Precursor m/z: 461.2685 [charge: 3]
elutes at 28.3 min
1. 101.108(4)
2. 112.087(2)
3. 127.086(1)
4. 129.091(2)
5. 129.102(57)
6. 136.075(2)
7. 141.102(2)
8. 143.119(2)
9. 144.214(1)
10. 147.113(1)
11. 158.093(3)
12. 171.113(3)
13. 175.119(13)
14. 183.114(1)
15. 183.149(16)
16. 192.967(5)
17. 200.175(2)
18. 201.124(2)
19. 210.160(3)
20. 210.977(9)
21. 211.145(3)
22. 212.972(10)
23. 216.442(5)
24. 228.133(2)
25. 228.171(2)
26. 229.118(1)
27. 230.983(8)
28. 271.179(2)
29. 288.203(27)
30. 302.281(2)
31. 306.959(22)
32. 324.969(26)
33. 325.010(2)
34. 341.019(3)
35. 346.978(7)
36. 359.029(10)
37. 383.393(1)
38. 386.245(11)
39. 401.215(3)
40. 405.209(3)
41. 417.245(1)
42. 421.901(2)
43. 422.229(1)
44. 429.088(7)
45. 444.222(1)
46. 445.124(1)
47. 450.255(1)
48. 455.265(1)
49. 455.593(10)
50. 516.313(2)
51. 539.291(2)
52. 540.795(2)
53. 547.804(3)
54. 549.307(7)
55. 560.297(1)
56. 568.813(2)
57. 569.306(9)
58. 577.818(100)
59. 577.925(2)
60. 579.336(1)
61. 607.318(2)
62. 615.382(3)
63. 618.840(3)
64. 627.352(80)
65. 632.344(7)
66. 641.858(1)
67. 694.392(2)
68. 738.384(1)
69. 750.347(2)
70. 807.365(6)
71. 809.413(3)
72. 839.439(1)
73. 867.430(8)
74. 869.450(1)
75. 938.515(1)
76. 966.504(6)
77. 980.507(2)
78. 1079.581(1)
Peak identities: 175.119 is y_1, 288.203 is y_2, 417.245 is y_3, 516.313 is y_4, 615.382 is y_5, 386.245 is y_6^2+, 549.307 is y_9^2+, 577.818 is y_10^2+, 627.352 is y_11^2+, 228.171 is b_2, 547.804 is b_10^2+, 158.093 is y_1-NH3, 271.179 is y_2-NH3, 540.795 is y_9-NH3^2+, 568.813 is y_10-H2O^2+, 569.306 is y_10-NH3^2+, 618.840 is y_11-NH3^2+, 210.160 is b_2-H2O, 211.145 is b_2-NH3, 183.114 is b_4-NH3^2+, 539.291 is b_10-NH3^2+, 101.108 is a_1, 200.175 is a_2, 455.265 is parent-H2O^3+, 455.593 is parent-NH3^3+, 201.124 is int VE-CO, 229.118 is int VE, 112.087 is imm R-NH3
First choice: KVGPNDRVVELR
Confidence in the match: 99%
Elemental formula: C59H104N20O18; Monoisotopic mass: 1380.7837 Da; Precursor mass error: -0.1 ppm; Matched intensity: 53%; Cleavages seen: 9 of 11; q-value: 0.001; Protein match: PDZ domain-containing protein (Esi_0082_0088, D8LTE7); Protein positions: 77-88; Protein's organism: Ectocarpus siliculosus; Observed mass: 1380.784 Da
Likely also present: IGGYEPER (2+, m/z 460.73): 171.113 is b_2, 228.133 is b_3, 401.215 is y_3, 750.347 is y_6, 807.365 is y_7

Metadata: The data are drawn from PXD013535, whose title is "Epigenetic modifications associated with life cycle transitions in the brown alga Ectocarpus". The sample derives from Ectocarpus siliculosus. Sample details: strain: Ec32; material: histones from isolated nuclei; extract: acid-extracted histones, SDS-PAGE gel band, protease digest. enzyme=trypsin. Peptides were fragmented with HCD and the spectra were recorded on Q Exactive HF-X.